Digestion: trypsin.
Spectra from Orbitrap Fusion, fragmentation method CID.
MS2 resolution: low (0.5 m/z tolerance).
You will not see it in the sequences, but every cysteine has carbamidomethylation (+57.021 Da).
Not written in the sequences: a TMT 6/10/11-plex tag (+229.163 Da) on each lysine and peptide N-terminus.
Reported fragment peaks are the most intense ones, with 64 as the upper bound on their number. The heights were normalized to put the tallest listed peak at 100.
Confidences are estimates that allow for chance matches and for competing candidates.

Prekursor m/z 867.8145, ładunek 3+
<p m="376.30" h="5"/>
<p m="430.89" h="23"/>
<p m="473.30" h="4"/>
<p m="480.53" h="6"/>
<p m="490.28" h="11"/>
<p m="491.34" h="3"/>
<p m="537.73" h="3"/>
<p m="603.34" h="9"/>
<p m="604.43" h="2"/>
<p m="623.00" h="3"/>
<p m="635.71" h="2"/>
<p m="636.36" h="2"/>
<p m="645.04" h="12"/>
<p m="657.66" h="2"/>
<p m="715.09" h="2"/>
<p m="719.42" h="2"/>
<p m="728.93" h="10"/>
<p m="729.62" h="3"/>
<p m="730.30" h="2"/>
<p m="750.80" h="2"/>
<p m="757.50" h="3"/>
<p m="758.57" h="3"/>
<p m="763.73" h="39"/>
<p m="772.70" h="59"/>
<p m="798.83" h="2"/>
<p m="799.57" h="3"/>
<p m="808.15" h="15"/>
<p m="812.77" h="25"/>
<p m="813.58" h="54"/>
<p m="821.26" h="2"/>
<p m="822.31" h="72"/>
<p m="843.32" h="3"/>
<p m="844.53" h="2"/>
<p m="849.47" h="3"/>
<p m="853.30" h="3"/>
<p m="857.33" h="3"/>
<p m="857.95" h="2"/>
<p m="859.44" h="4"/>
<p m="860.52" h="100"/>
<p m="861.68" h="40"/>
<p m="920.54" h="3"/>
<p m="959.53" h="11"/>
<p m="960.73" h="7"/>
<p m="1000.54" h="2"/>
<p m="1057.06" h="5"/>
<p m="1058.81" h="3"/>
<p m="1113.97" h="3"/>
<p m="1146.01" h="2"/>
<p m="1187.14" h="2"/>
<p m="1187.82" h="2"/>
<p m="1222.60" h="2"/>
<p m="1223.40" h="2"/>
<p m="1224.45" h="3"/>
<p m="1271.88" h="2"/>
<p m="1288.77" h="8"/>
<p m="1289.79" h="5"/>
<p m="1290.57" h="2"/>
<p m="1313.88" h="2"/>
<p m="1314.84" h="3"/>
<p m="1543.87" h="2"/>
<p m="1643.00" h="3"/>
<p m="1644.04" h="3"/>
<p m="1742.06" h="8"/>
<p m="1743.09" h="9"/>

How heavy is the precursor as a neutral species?
2600.422 Da; that is (m/z − 1.00728) times 3.

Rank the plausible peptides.
1. WFRPEEITPASVVPCINK [secure, 99%]

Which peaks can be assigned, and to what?
376.30	y1
490.28	y2
603.34	y3
860.52	y5
430.89	y5 2+
959.53	y6
480.53	y6 2+
1058.81	y7
1313.88	y10
657.66	y10 2+
719.42	b3
537.73	b6 2+
1187.82	b7
1288.77	b8
645.04	b8 2+
728.93	b10 2+
1543.87	b11
772.70	b11 2+
1643.00	b12
822.31	b12 2+
1742.06	b13
799.57	b4-NH3
812.77	b12-H2O 2+
763.73	y4 or b11-H2O 2+
491.34	y2 13C
604.43	y3 13C
861.68	y5 13C
960.73	y6 13C
1289.79	b8 13C
1644.04	b12 13C
1743.09	b13 13C

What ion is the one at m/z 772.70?
m/z: 772.70 | Ion: b11 2+ | Description: the first 11 residues (WFRPEEITPAS), charge 2+